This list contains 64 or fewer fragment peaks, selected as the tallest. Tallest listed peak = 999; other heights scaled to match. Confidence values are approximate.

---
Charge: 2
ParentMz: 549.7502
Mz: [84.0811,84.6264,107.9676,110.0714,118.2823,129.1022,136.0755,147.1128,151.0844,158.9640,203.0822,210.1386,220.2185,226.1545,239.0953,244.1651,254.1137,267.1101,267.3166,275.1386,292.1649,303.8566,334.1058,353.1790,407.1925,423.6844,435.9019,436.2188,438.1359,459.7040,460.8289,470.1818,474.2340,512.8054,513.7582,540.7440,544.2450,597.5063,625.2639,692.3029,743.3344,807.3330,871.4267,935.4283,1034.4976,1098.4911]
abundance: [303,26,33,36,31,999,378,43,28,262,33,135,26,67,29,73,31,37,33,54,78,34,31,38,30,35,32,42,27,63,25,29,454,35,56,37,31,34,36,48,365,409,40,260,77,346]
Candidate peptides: {"YKETGDEEK": "90%"}
Modified residues: none; Bonds covered: 3 of 8; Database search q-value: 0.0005; Protein match: Probable tRNA pseudouridine synthase B (truB, A0A060HG65); Location: 216-224; Organism: Nitrososphaera viennensis; Observed mass: 1097.486 Da
Assigned peaks: y1 147.1128, y7 807.3330, y8 935.4283, b2 292.1649, y1-H2O 129.1022, y8-NH3²⁺ 459.7040, b2-NH3 275.1386, precursor-H2O²⁺ 540.7440, precursor 1098.4911, K-NH3 immonium 84.0811, Y immonium 136.0755

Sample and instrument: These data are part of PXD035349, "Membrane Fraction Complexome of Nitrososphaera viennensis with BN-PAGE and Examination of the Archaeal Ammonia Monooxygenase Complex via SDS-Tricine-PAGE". The sample derives from Nitrososphaera viennensis EN76. The study characterises the membrane protein complexes of the ammonia-oxidizing archaeon Nitrososphaera viennensis to determine the subunit composition of the ammonia monooxygenase (AMO) complex. Membrane proteins from bioreactor-grown cells were separated by blue native PAGE, and gel bands were analysed by proteomics. The main AMO band was further resolved by SDS-Tricine-PAGE, and an AmoC band was digested with trypsin, chymotrypsin or GluC to distinguish AmoC homologs. Experimental condition: strain: EN76; material: membrane fraction; medium: freshwater medium with ammonium chloride and pyruvate; setting: continuous bioreactor culture; extract: n-dodecyl-beta-D-maltoside solubilised membrane proteins, gel bands. For digestion, trypsin was used. Spectrometer: Q Exactive HF. Note that fragments of known charge are reported as if singly charged.